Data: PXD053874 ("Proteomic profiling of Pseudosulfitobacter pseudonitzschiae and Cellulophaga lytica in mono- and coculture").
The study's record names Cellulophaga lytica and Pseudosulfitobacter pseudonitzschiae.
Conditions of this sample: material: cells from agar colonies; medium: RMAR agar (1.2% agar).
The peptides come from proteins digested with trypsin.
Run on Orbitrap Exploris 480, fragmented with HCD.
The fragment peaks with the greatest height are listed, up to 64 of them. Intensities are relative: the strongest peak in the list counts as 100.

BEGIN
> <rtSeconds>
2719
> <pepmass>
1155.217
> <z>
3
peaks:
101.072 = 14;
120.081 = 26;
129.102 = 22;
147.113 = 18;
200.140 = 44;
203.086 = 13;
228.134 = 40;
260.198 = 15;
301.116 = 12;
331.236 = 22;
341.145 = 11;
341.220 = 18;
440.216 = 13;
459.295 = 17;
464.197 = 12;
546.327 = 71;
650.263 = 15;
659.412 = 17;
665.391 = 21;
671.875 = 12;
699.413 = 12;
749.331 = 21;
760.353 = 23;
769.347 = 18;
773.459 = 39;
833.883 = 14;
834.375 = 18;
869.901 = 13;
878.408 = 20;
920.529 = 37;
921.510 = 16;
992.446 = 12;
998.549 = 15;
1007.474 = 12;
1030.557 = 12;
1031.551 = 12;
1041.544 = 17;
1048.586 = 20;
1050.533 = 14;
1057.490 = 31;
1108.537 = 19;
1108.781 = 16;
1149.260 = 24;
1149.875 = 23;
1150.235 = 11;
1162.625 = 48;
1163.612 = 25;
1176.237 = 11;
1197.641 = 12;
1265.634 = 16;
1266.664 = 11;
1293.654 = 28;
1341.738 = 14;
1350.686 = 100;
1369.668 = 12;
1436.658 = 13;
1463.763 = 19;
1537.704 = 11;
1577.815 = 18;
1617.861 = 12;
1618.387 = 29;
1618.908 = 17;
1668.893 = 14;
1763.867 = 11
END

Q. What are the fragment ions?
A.
ion	m/z
y12	1350.69
y5	546.33
y10	1162.63
internal-NL-CO	200.14
internal-NL	228.13
y7	773.46
y8	920.53
b20 2+	1057.49
y11	1293.65
imm F	120.08
b15-H2O 2+	760.35
y1-H2O	129.10
y3	331.24
b7	749.33
y9	1048.59
b17 2+	878.41
y13	1463.76
b15 2+	769.35
b16-NH3 2+	834.38
y14	1577.82
y1	147.11
y4	459.30
y6	659.41
b6	650.26
y2	260.20
imm Q	101.07
b16-H2O 2+	833.88
b14	1436.66
b17-NH3 2+	869.90
b2	203.09
b19-NH3 2+	992.45
internal-NGE	301.12
y9-NH3	1031.55
b4	464.20
b15	1537.70

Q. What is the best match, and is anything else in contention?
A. MAFNGEVSTKNDAATFAMNLGMNQFNISQALK (prob. 90%)

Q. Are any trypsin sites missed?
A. The sequence shows 1: after K10.

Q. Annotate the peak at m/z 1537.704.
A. m/z 1537.704 = b15; the first 15 residues (MAFNGEVSTKNDAAT), charge 1+.